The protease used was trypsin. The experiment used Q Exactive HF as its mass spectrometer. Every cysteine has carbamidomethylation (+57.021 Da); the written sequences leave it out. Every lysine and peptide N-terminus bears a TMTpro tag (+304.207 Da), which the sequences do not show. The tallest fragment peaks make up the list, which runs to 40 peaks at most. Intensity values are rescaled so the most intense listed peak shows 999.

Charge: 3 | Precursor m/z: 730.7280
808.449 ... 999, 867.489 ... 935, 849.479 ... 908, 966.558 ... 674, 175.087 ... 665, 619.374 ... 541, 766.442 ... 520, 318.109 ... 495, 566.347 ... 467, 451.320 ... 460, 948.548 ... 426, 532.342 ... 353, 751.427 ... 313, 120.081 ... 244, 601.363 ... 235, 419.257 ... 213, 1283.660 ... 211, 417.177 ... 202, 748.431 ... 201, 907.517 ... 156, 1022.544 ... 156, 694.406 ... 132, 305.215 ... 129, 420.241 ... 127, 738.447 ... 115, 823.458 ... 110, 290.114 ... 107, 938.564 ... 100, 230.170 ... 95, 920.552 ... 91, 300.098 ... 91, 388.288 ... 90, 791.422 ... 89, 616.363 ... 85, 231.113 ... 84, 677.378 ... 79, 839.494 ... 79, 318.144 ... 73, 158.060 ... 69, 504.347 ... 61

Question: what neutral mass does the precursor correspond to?
Using (m/z − 1.00728) × 3, the mass is 2189.162 Da.

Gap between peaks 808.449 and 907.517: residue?
The residue mass of valine (V) is 99.068, which matches the gap of 99.068.

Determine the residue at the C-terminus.
It is lysine (K).

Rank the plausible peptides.
#1 NISFTVW(ox)DVGGQDK (prob. 0.90)

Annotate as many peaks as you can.
120.08 immonium F | 290.11 internal-W(ox)D-CO | 305.22 whole tag | 318.11 internal-W(ox)D | 417.18 internal-VW(ox)D | 419.26 b1 | 451.32 y1 | 504.35 a2 | 532.34 b2 | 566.35 y2 | 601.36 b3-H2O | 619.37 b3 | 677.38 y3-NH3 | 694.41 y3 | 738.45 a4 | 748.43 b4-H2O | 751.43 y4 | 766.44 b4 | 791.42 y5-NH3 | 808.45 y5 | 839.49 a5 | 849.48 b5-H2O | 867.49 b5 | 907.52 y6 | 938.56 a6 | 948.55 b6-H2O | 966.56 b6 | 1022.54 y7 | 1283.66 b8

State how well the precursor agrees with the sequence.
theoretical_mz=730.7277; error=+0.4 ppm.

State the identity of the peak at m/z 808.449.
Ion: y5. m/z: 808.449. Corresponds to the last 5 residues (GGQDK), charge 1+.

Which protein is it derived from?
ADP-ribosylation factor 1 (Arf1, P84079), residues 60 to 73 (not unique: other genes encoding it, 2).